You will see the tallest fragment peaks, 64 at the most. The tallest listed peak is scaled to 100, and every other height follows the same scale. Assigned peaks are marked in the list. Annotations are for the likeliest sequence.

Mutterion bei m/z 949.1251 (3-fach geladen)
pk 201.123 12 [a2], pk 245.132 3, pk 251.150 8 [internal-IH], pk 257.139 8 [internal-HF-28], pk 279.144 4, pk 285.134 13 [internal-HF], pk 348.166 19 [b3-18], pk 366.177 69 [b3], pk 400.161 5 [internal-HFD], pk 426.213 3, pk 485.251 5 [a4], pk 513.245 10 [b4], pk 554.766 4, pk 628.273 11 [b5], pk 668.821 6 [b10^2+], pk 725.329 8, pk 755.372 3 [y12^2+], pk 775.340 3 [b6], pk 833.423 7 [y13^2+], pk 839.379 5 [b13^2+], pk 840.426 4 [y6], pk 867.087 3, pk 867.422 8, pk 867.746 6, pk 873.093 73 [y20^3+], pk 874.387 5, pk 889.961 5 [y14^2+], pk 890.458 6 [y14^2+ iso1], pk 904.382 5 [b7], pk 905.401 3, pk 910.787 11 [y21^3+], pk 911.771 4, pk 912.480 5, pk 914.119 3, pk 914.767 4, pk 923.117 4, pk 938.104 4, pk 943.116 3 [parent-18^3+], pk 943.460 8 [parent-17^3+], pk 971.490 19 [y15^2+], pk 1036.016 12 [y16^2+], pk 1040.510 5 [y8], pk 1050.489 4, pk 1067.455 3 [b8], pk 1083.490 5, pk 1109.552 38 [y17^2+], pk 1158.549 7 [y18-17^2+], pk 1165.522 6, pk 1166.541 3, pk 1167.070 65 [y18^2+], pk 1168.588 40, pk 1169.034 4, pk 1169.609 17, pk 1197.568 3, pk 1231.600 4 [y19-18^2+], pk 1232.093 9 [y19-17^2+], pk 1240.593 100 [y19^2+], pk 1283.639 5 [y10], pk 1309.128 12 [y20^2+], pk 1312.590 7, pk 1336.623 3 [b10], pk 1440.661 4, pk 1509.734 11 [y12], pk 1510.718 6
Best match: DIHFDFEYLRPEDKEAYNQFLR
Assignment confidence: 99%
Runners-up: none found
PTMs: none
Matched intensity: 78%
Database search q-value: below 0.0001
Organism: Bacillus atrophaeus
Neutral mass: 2844.353 Da

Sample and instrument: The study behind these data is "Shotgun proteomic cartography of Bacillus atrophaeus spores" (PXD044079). The biological material was derived from Bacillus atrophaeus ATCC 9372. Recorded for this sample: strain: ATCC 9372; material: spores; extract: SDS-PAGE single band, trypsin digest. Proteins were cut into peptides with trypsin. Spectrometer: Q Exactive HF.